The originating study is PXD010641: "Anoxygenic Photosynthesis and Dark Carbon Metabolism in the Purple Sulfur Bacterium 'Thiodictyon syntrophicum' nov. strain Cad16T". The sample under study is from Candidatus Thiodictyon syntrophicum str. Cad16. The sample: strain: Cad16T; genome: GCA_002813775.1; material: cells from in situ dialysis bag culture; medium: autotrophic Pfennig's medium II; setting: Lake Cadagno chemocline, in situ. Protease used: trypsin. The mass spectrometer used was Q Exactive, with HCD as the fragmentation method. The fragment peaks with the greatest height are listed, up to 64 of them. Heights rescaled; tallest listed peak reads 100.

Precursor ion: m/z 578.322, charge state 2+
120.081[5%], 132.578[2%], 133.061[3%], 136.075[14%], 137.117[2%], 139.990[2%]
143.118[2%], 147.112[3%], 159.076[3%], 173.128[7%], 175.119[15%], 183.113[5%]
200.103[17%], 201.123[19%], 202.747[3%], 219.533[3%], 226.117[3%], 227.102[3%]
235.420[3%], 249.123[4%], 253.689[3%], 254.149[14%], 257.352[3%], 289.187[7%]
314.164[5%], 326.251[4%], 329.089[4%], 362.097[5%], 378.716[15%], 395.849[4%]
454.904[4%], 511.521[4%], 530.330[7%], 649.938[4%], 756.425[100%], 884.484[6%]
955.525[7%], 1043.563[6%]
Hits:
#1 LSAQPELLER - very high
Molecular formula: C50H86N14O17
Explained intensity: 69%
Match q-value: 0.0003
Protein: High frequency lysogenization protein HflD homolog (hflD, A0A2K8U5Y3)
Protein positions: 96-105
Species: Candidatus Thiodictyon
Neutral mass: 1154.629 Da
Order taken from the database: L1-S2, P5-E6, L7-E9
Marked peaks: [(159.076, "internal SA"), (173.128, "a2"), (175.119, "y1"), (183.113, "b2-H2O"), (200.103, "internal AQ"), (201.123, "b2"), (226.117, "internal QP"), (227.102, "internal PE"), (254.149, "b3-H2O"), (378.716, "y6 2+"), (530.330, "y4"), (756.425, "y6"), (884.484, "y7"), (955.525, "y8")]